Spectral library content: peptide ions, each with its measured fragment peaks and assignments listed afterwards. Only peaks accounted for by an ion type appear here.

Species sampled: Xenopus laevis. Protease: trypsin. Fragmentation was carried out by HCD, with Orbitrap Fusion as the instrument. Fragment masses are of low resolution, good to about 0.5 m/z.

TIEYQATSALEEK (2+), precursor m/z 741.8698
1) m=129.09;h=17.8 <y1-H2O>
2) m=136.05;h=13.7 <imm Y>
3) m=147.13;h=8.4 <y1>
4) m=187.10;h=100.0 <a2>
5) m=215.11;h=27.5 <b2>
6) m=276.19;h=8.8 <y2>
7) m=344.18;h=18.2 <b3>
8) m=387.22;h=6.0 <y3-H2O>
9) m=405.12;h=7.9 <y3>
10) m=518.36;h=8.6 <y4>
11) m=589.34;h=7.4 <y5>
12) m=676.41;h=13.8 <y6>
13) m=677.35;h=5.3 <y6 isotope>
14) m=689.42;h=6.8 <b6-NH3>
15) m=777.35;h=17.7 <y7>
16) m=778.33;h=8.7 <y7 isotope>
17) m=848.39;h=26.9 <y8>
18) m=849.40;h=12.3 <y8 isotope>
19) m=866.49;h=6.6 <a8>
20) m=959.46;h=8.5 <y9-NH3>
21) m=960.47;h=4.4 <y9-NH3 isotope>
22) m=976.42;h=12.1 <y9>
23) m=1139.54;h=14.3 <y10>
24) m=1250.55;h=4.6 <y11-H2O>
25) m=1251.63;h=5.4 <y11-NH3>
26) m=1252.63;h=3.8 <y11-NH3 isotope>
27) m=1268.57;h=26.9 <y11>
28) m=1269.57;h=22.3 <y11 isotope>
Confidence: very strong

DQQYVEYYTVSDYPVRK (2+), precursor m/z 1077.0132
1) m=129.10;h=13.0 <y1-H2O>
2) m=244.05;h=67.3 <b2>
3) m=354.24;h=8.0 <b3-H2O>
4) m=355.11;h=16.7 <b3-NH3>
5) m=372.11;h=100.0 <b3>
6) m=373.18;h=14.3 <b3 isotope>
7) m=499.37;h=47.7 <y4>
8) m=500.39;h=12.3 <y4 isotope>
9) m=507.16;h=14.8 <a4>
10) m=518.18;h=21.9 <b4-NH3>
11) m=535.14;h=70.2 <b4>
12) m=536.13;h=21.7 <b4 isotope>
13) m=634.25;h=16.6 <b5>
14) m=662.29;h=84.2 <y5>
15) m=663.33;h=26.5 <y5 isotope>
16) m=745.35;h=8.7 <b6-H2O>
17) m=763.37;h=15.0 <b6>
18) m=777.39;h=11.5 <y6>
19) m=864.43;h=61.4 <y7>
20) m=865.49;h=10.4 <y7 isotope>
21) m=891.75;h=11.7 <y14++>
22) m=926.49;h=14.6 <b7>
23) m=946.66;h=25.5 <y15-H2O++>
24) m=955.39;h=13.5 <y15++>
25) m=963.54;h=19.0 <y8>
26) m=1064.58;h=75.9 <y9>
27) m=1065.53;h=17.1 <y9 isotope>
28) m=1068.07;h=15.2 <prec-H2O++>
29) m=1227.59;h=97.6 <y10>
30) m=1228.48;h=38.1 <y10 isotope>
31) m=1390.65;h=76.7 <y11>
32) m=1391.66;h=49.9 <y11 isotope>
33) m=1501.76;h=11.7 <y12-H2O>
34) m=1519.69;h=91.9 <y12>
35) m=1520.71;h=60.3 <y12 isotope>
36) m=1618.78;h=41.6 <y13>
37) m=1619.80;h=38.1 <y13 isotope>
38) m=1781.77;h=21.9 <y14>
39) m=1782.85;h=8.3 <y14 isotope>
Confidence: very strong